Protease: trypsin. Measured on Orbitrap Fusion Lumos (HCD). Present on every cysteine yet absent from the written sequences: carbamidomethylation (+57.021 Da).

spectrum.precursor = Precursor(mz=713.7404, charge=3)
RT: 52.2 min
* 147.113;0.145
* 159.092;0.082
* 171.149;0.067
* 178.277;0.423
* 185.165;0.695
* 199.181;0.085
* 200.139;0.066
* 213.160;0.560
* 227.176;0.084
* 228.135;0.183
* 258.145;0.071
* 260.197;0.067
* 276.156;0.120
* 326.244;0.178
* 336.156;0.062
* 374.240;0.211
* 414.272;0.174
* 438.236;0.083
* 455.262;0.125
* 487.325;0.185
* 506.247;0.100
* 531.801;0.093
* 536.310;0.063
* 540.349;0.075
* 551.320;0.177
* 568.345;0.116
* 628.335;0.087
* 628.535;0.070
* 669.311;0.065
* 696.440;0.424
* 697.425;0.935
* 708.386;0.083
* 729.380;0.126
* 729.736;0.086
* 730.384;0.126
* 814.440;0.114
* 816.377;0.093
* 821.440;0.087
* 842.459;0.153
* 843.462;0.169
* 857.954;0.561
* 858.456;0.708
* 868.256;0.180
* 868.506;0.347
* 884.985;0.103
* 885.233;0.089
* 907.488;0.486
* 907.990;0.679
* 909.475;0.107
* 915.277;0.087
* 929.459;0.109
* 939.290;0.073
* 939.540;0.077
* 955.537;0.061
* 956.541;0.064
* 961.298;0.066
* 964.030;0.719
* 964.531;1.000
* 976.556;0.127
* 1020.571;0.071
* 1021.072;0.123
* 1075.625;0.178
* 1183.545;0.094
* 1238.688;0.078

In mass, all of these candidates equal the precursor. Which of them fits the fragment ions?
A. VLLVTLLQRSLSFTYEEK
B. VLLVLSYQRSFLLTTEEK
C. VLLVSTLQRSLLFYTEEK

Which one? C, VLLVSTLQRSLLFYTEEK. For the b and y ions, the match counts are 10 for A, 9 for B and 13 for C.

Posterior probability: 0.99
Marked peaks:
y1: 147.113
y2: 276.156
y4: 506.247
y5: 669.311
y6: 816.377
y7: 929.459
y13++: 814.440
y14++: 857.954
y15++: 907.488
y16++: 964.030
y17++: 1020.571
b2: 213.160
b3: 326.244
y2-H2O: 258.145
a2: 185.165
y14++ M+1: 858.456
y15++ M+1: 907.990
y16++ M+1: 964.531
y17++ M+1: 1021.072